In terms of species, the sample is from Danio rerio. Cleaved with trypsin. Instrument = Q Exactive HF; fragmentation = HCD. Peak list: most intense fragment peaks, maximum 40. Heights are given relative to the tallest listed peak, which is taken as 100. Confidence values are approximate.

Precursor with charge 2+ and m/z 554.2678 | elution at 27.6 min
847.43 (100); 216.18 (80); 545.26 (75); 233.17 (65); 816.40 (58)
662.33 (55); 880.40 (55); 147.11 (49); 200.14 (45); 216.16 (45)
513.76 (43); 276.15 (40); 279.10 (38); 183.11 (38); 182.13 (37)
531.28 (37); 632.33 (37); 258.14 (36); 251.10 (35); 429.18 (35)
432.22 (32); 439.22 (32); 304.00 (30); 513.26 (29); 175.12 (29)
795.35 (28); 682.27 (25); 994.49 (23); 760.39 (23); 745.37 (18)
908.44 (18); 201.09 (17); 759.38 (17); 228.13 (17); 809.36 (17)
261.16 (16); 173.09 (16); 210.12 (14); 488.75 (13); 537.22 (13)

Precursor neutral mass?
From (m/z − 1.00728) × 2 we get 1106.521 Da.

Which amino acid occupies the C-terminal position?
Arginine, R.

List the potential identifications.
QVAM(+15.99)MVQER
Confidence: secure, 99%

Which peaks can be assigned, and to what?
* 175.12 = y1
* 432.22 = y3
* 531.28 = y4
* 662.33 = y5
* 809.36 = y6
* 880.40 = y7
* 228.13 = b2
* 745.37 = y6-CH4SO
* 816.40 = y7-CH4SO
* 210.12 = b2-H2O
* 429.18 = b4-NH3
* 200.14 = a2
* 545.26 = precursor-H2O++

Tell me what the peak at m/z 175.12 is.
The peak at m/z 175.12 belongs to y1, i.e. the last residue (R), charge 1+.